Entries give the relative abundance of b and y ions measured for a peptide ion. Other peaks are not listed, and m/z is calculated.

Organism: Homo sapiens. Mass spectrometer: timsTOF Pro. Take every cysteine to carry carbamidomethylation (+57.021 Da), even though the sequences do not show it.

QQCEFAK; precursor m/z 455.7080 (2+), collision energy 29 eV
218.150 100 y2
365.218 95 y3
494.261 48 y4
654.292 70 y5
764.303 84 b6
782.350 47 y6

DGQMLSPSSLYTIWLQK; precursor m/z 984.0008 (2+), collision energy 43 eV
432.155 100 b4
545.239 75 b5
574.335 64 y4
632.271 97 b6
687.419 84 y5
788.466 39 y6
951.530 68 y7
1016.472 42 b10
1151.646 54 y9
1335.731 58 y11
1422.763 49 y12

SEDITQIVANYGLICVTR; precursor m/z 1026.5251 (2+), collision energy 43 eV
276.167 42 y2
535.266 100 y4
546.241 65 b5
648.350 79 y5
674.299 72 b6
761.434 68 y6
787.383 54 b7
818.455 82 y7
886.452 72 b8
957.489 90 b9
981.519 50 y8
1071.532 18 b10
1095.562 42 y9
1166.599 98 y10
1234.595 19 b11
1265.667 37 y11
1291.616 39 b12
1378.751 44 y12
1506.810 27 y13
1607.857 31 y14

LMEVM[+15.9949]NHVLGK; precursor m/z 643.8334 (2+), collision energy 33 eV
553.346 55 y5
667.389 68 y6
814.424 32 y7
913.492 63 y8
970.448 100 b8
1042.535 91 y9
1083.533 74 b9